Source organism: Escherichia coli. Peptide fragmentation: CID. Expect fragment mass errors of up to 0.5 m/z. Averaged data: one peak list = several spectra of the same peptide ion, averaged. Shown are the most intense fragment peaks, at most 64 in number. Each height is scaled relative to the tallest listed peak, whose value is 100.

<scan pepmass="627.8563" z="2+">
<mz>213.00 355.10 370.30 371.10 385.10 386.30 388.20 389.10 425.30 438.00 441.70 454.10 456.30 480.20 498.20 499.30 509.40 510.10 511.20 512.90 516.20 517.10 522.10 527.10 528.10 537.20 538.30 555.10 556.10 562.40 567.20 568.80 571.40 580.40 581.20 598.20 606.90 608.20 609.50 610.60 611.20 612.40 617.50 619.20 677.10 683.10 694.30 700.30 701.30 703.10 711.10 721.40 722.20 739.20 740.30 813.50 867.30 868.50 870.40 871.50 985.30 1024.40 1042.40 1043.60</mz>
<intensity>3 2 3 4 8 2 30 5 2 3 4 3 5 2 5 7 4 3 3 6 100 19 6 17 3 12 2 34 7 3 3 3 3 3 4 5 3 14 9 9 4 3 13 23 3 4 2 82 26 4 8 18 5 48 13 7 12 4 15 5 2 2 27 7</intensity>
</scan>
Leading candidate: IVGDGIAIKPTGN (confidence 0.99)
Modifications: none; Molecular formula: C55H95N15O18; Calculated mass: 1253.6980 Da; Share of listed intensity explained: 74%; Protein match: PTS system glucose-specific EIIA component (crr, P69783); Protein positions: 46-58; Order taken from the database: I1-V2, A7-I8, P10-N13
Fragment matches:
213.00 b2
371.10 y4-17
385.10 b4
386.30 b4 iso1
388.20 y4
389.10 y4 iso1
498.20 y5-18
516.20 y5
517.10 y5 iso1
537.20 b6-18
538.30 b6-18 iso1
555.10 b6
556.10 b6 iso1
608.20 b7-18
611.20 y6-18
700.30 y7
701.30 y7 iso1
721.40 b8-18
739.20 b8
740.30 b8 iso1
813.50 y8
867.30 b9
870.40 y9
871.50 y9 iso1
985.30 y10
1024.40 y11-18
1042.40 y11
1043.60 y11 iso1